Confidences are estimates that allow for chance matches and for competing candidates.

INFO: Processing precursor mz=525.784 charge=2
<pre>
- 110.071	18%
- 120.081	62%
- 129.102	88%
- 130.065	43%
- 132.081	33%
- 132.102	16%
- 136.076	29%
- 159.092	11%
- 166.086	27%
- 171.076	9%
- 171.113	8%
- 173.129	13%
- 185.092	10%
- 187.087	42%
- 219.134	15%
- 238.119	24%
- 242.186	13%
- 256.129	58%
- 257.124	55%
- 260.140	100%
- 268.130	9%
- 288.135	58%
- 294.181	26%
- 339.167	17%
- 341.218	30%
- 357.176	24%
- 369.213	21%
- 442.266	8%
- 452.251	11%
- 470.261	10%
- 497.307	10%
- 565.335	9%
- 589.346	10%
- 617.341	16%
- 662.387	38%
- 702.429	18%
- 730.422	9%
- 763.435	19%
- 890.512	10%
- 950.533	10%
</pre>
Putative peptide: TWTPSALKF (0.99)
Modified residues: none
Theoretical neutral mass: 1049.5546 Da
Cleavages seen: 5 of 8
From protein: Collagen alpha-2(VI) chain (COL6A2, P12110)
Neutral mass: 1049.553 Da
Stretches of unproven order: T1-W2, S5-L7
Ion assignments: F immonium 120.081 | W immonium 159.092 | y1 166.086 | int PSA-H2O 238.119 | int PSA 256.129 | a2 260.140 | b2 288.135 | y2 294.181 | int TPSA 357.176 | int PSAL 369.213 | int PSALK 497.307 | y5 565.335 | y6 662.387 | y7 763.435

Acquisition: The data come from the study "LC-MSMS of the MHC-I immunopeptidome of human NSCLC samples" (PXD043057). This sample is of Homo sapiens origin. Recorded for this sample: material: lung tumor tissue; clinical group: non-small cell lung carcinoma; extract: MHC class I immunoprecipitation (W6/32), eluted peptides. Protease treatment was omitted before the peptides were measured. The experiment used orbitrap as its mass spectrometer.